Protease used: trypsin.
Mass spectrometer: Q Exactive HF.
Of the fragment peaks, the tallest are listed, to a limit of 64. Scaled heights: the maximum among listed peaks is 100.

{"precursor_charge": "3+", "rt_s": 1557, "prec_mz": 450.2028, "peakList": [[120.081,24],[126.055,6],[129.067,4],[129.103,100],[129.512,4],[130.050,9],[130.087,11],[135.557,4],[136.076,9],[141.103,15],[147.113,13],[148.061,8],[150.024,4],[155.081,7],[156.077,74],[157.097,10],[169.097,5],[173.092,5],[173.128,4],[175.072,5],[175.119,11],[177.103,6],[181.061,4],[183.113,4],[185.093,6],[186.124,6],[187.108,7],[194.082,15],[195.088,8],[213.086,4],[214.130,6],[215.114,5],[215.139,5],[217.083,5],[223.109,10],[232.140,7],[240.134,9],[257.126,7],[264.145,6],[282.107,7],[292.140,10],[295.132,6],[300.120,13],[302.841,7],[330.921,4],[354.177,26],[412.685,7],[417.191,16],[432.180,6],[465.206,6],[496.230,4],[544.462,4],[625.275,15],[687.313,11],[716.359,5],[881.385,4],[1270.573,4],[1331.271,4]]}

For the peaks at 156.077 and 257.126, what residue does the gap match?
Delta = 101.049; match: threonine (T) (residue mass 101.048).

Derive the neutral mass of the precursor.
1347.587 Da; that is (m/z − 1.00728) times 3.

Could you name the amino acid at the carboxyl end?
H = histidine.

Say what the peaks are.
- y1 +H, 156.08
- y2 +T, 257.13
- y2++, 129.07
- y3 +P, 354.18
- y6 +GFE, 687.31
- y7++ +H, 412.69
- y8 +G, 881.39
- b2 +AP, 169.10
- y4-H2O, 465.21
- a2, 141.10
- internal PSD-H2O, 282.11
- internal PGH, 292.14
- internal PSD, 300.12
- internal PGHGF, 496.23
- internal PGHGFE, 625.28
- imm. F, 120.08

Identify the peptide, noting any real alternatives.
#1 APSDPGHGFEPTH (confidence 99%)

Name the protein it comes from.
Cell surface glycoprotein 1 (ALT_5444, A0AAN4TBB7, Aspergillus lentulus), residues 781 to 793 (not unique: other genes encoding it, 2).

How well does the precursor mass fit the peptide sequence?
Since the calculated m/z is 450.2021, the error works out to +1.6 ppm.

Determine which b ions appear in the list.
b2.